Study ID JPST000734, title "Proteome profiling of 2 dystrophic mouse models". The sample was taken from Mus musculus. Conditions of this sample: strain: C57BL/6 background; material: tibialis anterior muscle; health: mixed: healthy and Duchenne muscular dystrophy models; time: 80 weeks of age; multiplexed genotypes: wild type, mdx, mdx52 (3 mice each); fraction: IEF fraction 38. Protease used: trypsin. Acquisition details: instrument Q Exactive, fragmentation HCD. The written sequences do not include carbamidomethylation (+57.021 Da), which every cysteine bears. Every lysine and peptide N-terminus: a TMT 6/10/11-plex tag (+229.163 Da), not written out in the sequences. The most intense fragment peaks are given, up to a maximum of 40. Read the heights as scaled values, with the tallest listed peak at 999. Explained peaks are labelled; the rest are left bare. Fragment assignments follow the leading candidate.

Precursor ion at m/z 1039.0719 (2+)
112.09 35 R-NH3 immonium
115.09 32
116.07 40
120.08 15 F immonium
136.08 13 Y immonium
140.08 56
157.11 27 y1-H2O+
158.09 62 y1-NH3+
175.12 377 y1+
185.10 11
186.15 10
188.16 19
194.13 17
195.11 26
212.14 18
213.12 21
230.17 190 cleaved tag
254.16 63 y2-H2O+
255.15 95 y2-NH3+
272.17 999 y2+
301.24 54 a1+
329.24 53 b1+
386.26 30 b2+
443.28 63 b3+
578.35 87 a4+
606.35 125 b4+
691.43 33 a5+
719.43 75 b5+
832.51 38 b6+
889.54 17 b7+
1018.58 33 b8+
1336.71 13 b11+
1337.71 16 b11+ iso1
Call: VGGYILGEFGNLIAGDPR 0.99
Chemical formula: C92[13C]4H150N23[15N]O27 | Theoretical neutral mass: 2076.1207 Da | Order not shown by the fragments: F9-N11, L12-D16